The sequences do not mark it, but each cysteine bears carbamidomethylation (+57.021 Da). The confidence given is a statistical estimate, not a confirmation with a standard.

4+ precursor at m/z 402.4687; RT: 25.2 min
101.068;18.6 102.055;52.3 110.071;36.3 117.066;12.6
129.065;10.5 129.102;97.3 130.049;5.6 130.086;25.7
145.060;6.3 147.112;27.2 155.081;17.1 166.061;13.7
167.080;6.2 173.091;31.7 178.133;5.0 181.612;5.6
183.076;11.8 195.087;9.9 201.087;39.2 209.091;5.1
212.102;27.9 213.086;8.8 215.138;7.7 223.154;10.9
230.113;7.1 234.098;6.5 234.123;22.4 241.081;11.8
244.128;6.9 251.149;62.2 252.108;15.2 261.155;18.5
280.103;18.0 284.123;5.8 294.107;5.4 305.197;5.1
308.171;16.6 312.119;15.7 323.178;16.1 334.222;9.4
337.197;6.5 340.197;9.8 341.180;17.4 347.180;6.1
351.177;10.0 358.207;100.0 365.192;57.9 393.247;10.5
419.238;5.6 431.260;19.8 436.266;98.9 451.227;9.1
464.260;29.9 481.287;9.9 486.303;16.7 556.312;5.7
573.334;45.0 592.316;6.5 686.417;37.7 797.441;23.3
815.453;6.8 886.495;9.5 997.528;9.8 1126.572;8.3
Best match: LHGGVQEAELSKPNK
Estimated confidence: confident, 99%
Monoisotopic mass: 1605.8475 Da
Precursor mass error: -1.1 ppm
Cleavages seen: 13 of 14
Source protein: Formate--tetrahydrofolate ligase (fhs, A0AA87TF99)
Location: 334-348
Precursor neutral mass: 1605.846 Da
Identified fragments:
147.11  y1+
261.16  y2+
358.21  y3+
486.30  y4+
573.33  y5+
686.42  y6+
815.45  y7+
886.50  y8+
251.15  b2+
308.17  b3+
365.19  b4+
464.26  b5+
592.32  b6+
129.10  y1-H2O+
130.09  y1-NH3+
244.13  y2-NH3+
340.20  y3-H2O+
341.18  y3-NH3+
556.31  y5-NH3+
797.44  y7-H2O+
997.53  y9-H2O+
1126.57  y10-NH3+
347.18  b4-H2O+
223.15  a2+
337.20  a4+
436.27  a5+
173.09  internal EA-CO
183.08  internal EA-H2O
195.09  internal HG
201.09  internal EA
212.10  internal PN
252.11  internal HGG
351.18  internal HGGV
102.06  immonium E
110.07  immonium H

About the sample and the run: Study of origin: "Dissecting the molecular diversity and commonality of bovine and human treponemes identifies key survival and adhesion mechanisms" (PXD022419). Experimental condition: material: cell pellet. Protease used: trypsin. Instrument = Q Exactive.